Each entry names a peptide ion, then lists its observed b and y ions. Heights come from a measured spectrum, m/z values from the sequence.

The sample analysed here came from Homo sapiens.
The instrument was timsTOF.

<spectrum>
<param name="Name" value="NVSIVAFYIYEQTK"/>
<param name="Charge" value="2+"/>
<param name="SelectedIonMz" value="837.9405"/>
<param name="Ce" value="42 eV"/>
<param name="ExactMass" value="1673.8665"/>
<mz>214.119 248.160 301.151 376.219 414.235 505.262 513.303 584.340 668.325 731.409 781.409 894.472 944.472 1007.556 1091.541 1162.578 1170.619 1261.646 1461.762</mz>
<intensity>72 40 54 80 34 25 75 43 100 46 77 51 57 54 33 59 39 34 43</intensity>
<assignment>"b2" "y2" "b3" "y3" "b4" "y4" "b5" "b6" "y5" "b7" "y6" "b8" "y7" "b9" "y8" "y9" "b10" "y10" "y12"</assignment>
</spectrum>

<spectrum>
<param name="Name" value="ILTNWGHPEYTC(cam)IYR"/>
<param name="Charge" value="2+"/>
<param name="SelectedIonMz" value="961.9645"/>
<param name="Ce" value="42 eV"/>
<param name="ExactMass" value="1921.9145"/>
<mz>442.266 611.297 628.345 685.367 822.426 875.408 1048.521 1101.503 1238.562 1295.584</mz>
<intensity>29 77 25 87 100 46 44 45 37 47</intensity>
<assignment>"b4" "y4" "b5" "b6" "b7" "y6" "b9" "y8" "y9" "y10"</assignment>
</spectrum>

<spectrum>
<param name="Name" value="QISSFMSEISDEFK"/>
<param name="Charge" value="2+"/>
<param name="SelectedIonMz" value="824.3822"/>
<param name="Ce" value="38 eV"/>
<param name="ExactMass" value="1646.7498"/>
<mz>294.181 423.224 538.251 625.283 738.367 867.409 954.441 1085.482 1232.550</mz>
<intensity>66 25 27 70 39 40 100 44 31</intensity>
<assignment>"y2" "y3" "y4" "y5" "y6" "y7" "y8" "y9" "y10"</assignment>
</spectrum>

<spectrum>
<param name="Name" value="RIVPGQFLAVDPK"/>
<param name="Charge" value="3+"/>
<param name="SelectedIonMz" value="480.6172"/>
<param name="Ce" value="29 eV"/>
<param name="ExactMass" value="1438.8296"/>
<mz>244.166 270.192 359.193 369.261 458.261 459.258 466.314 523.335 529.298 642.372 642.382 651.394 789.451 798.462 911.546 974.531 982.583</mz>
<intensity>100 41 23 58 20 15 39 61 55 17 23 49 44 50 10 39 27</intensity>
<assignment>"y2" "b2" "y3" "b3" "y4" "y8 2+" "b4" "b5" "y5" "y12 2+" "y6" "b6" "y7" "b7" "b8" "y9" "b9"</assignment>
</spectrum>

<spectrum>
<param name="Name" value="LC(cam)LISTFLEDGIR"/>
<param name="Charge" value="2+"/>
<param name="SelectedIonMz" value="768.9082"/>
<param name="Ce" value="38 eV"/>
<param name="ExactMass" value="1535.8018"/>
<mz>274.122 288.203 345.224 387.206 460.251 500.290 587.322 589.294 688.370 702.378 835.438 849.446 948.522 950.494 1037.526 1077.565 1150.610 1192.592 1263.694 1362.697 1423.725</mz>
<intensity>58 3 13 73 15 22 7 26 6 16 3 30 2 23 100 2 36 1 29 2 2</intensity>
<assignment>"b2" "y2" "y3" "b3" "y4" "b4" "b5" "y5" "b6" "y6" "b7" "y7" "b8" "y8" "y9" "b9" "y10" "b10" "y11" "b12" "y12"</assignment>
</spectrum>

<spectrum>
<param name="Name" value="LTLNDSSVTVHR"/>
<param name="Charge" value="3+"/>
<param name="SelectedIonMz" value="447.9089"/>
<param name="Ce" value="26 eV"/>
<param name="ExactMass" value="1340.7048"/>
<mz>215.139 306.185 312.178 411.246 450.730 507.752 512.294 564.294 611.362 614.818 698.394 785.426 900.453 1014.496</mz>
<intensity>55 79 55 43 52 42 100 82 52 80 22 53 25 24</intensity>
<assignment>"b2" "y5 2+" "y2" "y3" "y8 2+" "y9 2+" "y4" "y10 2+" "y5" "y11 2+" "y6" "y7" "y8" "y9"</assignment>
</spectrum>

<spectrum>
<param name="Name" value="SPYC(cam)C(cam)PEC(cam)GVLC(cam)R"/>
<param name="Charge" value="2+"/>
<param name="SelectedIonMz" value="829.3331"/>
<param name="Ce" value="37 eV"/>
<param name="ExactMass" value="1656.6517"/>
<mz>448.234 508.186 547.302 668.217 764.354 765.269 894.312 990.450 1150.480 1310.511</mz>
<intensity>40 100 48 56 50 40 61 60 82 94</intensity>
<assignment>"y3" "b4" "y4" "b5" "y6" "b6" "b7" "y8" "y9" "y10"</assignment>
</spectrum>

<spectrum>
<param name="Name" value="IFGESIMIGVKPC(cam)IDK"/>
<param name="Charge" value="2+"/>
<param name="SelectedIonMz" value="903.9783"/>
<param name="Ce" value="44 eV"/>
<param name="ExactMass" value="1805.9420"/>
<mz>262.140 318.181 447.224 535.254 632.307 647.340 760.402 778.380 859.471 891.464 916.492 1029.576 1160.617 1273.701 1545.817 1546.797</mz>
<intensity>45 100 60 44 88 35 39 37 42 24 44 27 31 18 24 50</intensity>
<assignment>"y2" "b3" "b4" "y4" "y5" "b6" "y6" "b7" "y7" "b8" "y8" "y9" "y10" "y11" "b14" "y14"</assignment>
</spectrum>

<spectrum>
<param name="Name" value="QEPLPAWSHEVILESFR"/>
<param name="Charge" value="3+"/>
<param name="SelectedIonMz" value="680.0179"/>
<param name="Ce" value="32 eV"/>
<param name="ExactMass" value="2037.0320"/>
<mz>258.108 538.262 588.278 608.820 651.346 701.859 737.378 764.430 785.904 822.414 842.446 863.499 890.973 909.446 992.541 1046.505 1129.600</mz>
<intensity>55 45 60 77 27 72 55 47 76 27 55 39 100 39 57 50 26</intensity>
<assignment>"b2" "y4" "b10 2+" "y10 2+" "y5" "y11 2+" "y12 2+" "y6" "y13 2+" "b7" "y14 2+" "y7" "y15 2+" "b8" "y8" "b9" "y9"</assignment>
</spectrum>